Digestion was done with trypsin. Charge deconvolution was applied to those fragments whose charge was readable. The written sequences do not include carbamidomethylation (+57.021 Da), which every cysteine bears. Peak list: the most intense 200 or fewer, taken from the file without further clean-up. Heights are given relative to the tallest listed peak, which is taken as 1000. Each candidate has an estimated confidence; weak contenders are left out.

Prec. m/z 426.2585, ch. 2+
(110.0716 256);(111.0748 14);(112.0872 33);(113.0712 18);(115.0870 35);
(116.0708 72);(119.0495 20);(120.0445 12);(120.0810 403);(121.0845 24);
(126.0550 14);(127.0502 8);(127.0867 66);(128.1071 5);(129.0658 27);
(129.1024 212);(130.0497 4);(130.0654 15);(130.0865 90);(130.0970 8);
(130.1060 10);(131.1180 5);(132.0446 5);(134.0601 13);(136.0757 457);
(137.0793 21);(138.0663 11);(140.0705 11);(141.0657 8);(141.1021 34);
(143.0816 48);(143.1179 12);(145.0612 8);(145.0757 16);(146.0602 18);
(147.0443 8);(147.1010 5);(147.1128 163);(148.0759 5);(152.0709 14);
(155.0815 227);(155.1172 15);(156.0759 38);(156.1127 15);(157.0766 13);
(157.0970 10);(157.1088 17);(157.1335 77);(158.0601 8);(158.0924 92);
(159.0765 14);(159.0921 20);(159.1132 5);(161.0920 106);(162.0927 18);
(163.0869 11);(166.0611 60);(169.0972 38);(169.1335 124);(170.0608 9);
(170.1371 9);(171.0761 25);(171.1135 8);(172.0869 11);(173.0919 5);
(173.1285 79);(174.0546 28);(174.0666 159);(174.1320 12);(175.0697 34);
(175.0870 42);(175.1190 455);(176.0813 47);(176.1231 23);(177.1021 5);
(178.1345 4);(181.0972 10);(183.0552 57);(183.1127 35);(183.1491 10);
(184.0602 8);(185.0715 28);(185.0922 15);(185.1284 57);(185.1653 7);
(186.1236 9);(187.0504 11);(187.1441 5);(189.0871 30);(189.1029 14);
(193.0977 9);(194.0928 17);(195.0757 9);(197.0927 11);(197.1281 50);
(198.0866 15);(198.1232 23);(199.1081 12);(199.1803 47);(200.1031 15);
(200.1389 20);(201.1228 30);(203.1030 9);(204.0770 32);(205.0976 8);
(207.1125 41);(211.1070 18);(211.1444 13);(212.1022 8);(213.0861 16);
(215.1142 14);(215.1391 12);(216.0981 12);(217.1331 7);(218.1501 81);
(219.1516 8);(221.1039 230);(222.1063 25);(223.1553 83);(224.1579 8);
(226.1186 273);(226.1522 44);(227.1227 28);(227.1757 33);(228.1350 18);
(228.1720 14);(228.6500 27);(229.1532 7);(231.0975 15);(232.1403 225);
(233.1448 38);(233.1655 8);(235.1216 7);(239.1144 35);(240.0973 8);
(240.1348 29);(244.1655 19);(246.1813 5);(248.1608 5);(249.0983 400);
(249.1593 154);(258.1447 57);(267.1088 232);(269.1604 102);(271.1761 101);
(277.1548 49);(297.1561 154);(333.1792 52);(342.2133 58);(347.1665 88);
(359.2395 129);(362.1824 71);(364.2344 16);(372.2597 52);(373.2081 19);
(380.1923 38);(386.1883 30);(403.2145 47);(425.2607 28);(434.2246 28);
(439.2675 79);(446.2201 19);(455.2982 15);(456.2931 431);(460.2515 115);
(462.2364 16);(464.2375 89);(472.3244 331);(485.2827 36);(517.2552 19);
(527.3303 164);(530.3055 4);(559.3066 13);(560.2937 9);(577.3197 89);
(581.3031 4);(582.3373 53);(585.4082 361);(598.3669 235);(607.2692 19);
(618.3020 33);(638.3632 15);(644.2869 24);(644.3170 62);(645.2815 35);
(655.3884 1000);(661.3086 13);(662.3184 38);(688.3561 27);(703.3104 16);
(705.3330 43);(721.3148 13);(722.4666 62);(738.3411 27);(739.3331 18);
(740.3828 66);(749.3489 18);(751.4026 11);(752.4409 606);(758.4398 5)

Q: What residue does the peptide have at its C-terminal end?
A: Residue: arginine (R).

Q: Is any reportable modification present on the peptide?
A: No reportable modification.

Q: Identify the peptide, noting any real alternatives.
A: EHIIALR - probable

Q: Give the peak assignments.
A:
  110.0716 imm H
  111.0748 imm H isotope
  112.0872 imm R-NH3
  157.1088 y1-H2O
  158.0924 y1-NH3
  175.1190 y1
  176.1231 y1 isotope
  239.1144 a2
  249.0983 b2-H2O
  267.1088 b2
  271.1761 y2-NH3
  342.2133 y3-NH3
  359.2395 y3
  362.1824 b3-H2O
  364.2344 internal HII
  380.1923 b3
  455.2982 y4-NH3
  472.3244 y4
  585.4082 y5
  722.4666 y6

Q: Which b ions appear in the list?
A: b2 and b3.

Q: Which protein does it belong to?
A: SFRICE_025866 (SFRICE_025866, A0A2H1WZ09, Spodoptera frugiperda), residues 11 to 17; the same sequence is also encoded elsewhere (other genes: 1).

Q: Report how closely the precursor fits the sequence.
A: The error is 0.0 ppm, given a calculated m/z of 426.2585.